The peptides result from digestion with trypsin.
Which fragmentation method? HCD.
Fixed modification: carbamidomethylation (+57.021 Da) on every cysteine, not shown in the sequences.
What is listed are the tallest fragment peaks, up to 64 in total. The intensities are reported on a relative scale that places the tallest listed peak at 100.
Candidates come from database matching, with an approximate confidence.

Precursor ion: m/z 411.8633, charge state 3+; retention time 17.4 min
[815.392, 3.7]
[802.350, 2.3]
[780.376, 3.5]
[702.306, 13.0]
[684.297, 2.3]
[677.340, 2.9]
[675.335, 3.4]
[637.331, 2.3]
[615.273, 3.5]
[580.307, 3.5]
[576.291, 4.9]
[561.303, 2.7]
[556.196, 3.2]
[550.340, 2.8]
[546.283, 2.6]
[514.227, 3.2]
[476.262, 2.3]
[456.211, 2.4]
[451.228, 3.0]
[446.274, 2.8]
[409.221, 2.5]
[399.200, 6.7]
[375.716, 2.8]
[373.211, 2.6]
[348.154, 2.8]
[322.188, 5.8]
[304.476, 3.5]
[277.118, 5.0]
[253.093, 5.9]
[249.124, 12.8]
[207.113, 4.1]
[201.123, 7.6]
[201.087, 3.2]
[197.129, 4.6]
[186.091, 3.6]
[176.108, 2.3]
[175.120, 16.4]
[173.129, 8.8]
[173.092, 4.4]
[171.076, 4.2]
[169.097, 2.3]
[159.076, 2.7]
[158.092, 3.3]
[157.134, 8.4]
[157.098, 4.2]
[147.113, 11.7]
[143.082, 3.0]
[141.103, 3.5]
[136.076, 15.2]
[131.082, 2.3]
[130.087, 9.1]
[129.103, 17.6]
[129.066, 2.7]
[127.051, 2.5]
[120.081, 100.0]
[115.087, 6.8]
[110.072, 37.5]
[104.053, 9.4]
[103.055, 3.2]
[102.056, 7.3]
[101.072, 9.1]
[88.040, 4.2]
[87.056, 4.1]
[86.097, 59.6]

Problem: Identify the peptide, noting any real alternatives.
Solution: FEAAISTDHDK, probability 99%

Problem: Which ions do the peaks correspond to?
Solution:
* 120.081 = immonium F
* 86.097 = immonium L/I
* 110.072 = immonium H
* 129.103 = y1-H2O+
* 702.306 = y6+
* 249.124 = a2+
* 147.113 = y1+
* 130.087 = y1-NH3+
* 173.129 = IS-CO internal
* 201.123 = IS internal
* 102.056 = immonium E
* 115.087 = AA-CO internal
* 399.200 = y3+
* 253.093 = DH internal
* 277.118 = b2+
* 173.092 = EA-CO internal
* 88.040 = immonium D
* 815.392 = y7+
* 615.273 = y5+
* 514.227 = y4+
* 201.087 = EA internal
* 143.082 = AA internal
* 348.154 = b3+
* 373.211 = AIST internal
* 684.297 = y6-H2O+

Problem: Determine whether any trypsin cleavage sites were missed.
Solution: Zero.

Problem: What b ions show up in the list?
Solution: b2 and b3.